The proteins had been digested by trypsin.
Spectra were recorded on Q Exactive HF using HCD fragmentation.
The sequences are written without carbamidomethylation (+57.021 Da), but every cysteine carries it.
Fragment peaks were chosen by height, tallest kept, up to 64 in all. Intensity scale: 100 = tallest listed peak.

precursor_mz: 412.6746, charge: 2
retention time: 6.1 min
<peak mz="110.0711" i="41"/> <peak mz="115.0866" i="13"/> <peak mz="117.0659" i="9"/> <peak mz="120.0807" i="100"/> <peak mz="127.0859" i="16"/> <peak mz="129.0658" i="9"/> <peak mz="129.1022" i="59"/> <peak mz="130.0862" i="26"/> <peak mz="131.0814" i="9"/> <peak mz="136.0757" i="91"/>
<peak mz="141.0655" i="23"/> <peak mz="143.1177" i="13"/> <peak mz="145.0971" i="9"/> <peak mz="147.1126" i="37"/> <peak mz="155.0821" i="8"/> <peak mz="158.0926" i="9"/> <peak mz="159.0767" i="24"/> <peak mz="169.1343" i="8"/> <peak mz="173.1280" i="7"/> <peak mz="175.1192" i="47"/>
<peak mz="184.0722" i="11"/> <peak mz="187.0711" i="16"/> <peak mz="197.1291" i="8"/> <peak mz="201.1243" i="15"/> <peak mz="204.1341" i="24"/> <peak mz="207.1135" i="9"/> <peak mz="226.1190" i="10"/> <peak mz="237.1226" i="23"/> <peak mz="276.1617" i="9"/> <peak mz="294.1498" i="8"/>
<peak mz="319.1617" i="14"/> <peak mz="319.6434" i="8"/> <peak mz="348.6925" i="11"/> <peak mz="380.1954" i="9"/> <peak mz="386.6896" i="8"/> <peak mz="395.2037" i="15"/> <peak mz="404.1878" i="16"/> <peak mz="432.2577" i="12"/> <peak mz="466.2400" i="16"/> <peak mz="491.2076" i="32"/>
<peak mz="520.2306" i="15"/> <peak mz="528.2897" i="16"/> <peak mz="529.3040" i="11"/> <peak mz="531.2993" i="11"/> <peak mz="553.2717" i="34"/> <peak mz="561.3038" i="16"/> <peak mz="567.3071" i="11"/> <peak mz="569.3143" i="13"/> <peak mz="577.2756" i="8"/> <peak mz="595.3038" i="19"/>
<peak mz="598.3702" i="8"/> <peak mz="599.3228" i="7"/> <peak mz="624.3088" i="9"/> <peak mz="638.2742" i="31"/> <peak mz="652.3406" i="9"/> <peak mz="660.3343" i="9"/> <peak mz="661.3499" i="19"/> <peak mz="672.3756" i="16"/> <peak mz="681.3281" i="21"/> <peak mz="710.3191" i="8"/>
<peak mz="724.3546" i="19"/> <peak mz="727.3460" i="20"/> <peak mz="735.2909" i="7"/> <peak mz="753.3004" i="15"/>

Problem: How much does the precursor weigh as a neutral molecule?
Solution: 823.335 Da. Working: subtract the proton mass 1.00728 from the m/z, then multiply by 2.

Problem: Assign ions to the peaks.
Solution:
147.1126  y1 +K
204.1341  y2 +G
319.1617  y3 +D
491.2076  y5 +GD
638.2742  y6 +F
319.6434  y6²⁺
753.3004  y7 +D
187.0711  b2 +AD
129.1022  y1-H2O
130.0862  y1-NH3
735.2909  y7-H2O
159.0767  a2
120.0807  F immonium

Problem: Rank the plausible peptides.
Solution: ADFGDDGK 0.99

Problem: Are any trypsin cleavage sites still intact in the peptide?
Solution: Count: 0.

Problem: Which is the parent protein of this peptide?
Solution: MACPF domain-containing protein (F2P81_016293, A0A6A4SHP5), residues 349 to 356; it is shared, with other genes numbering 1.

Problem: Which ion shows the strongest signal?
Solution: m/z 120.0807, ion F immonium, the immonium ion of phenylalanine.